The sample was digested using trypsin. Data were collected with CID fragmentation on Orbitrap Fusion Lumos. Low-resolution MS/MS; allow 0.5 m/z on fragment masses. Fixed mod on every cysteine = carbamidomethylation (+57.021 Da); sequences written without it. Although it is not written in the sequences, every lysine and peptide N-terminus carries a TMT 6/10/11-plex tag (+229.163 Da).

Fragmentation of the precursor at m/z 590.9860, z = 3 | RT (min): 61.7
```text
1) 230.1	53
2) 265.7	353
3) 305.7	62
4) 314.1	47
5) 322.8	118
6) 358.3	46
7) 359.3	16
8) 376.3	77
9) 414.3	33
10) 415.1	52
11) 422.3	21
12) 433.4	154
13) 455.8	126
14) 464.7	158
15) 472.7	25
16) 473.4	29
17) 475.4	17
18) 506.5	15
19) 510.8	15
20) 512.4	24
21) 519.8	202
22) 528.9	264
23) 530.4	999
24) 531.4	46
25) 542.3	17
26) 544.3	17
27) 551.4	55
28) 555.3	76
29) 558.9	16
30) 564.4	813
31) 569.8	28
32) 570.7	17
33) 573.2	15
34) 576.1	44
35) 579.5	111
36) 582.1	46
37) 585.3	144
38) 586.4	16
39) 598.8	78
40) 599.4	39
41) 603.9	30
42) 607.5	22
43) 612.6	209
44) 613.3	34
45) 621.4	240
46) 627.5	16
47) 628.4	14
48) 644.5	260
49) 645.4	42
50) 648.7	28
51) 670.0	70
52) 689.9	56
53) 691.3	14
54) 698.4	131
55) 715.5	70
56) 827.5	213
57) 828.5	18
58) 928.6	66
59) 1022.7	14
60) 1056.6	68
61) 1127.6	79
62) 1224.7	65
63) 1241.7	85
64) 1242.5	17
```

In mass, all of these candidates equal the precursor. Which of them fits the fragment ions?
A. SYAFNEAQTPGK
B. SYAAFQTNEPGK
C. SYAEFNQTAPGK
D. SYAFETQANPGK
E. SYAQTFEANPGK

(D)
Matched b and y fragment ions: 7 for A, 6 for B, 8 for C, 17 for D and 13 for E.

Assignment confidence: 0.99
Fragment matches: y3++ 265.7 | y4++ 322.8 | y1 376.3 | y6++ 422.3 | y2 433.4 | b6-H2O++ 455.8 | b6++ 464.7 | y3-H2O 512.4 | b7-H2O++ 519.8 | b7++ 528.9 | y3 530.4 | y3 M+1 531.4 | b3 551.4 | b8-H2O++ 555.3 | b8++ 564.4 | precursor-H2O+++ 585.3 | b9-H2O++ 612.6 | b9++ 621.4 | y4 644.5 | y4 M+1 645.4 | b10++ 670.0 | b4 or b11++ 698.4 | y5 715.5 | b5 827.5 | b5 M+1 828.5 | b6 928.6 | b8 1127.6 | b9 1241.7 | b9 M+1 1242.5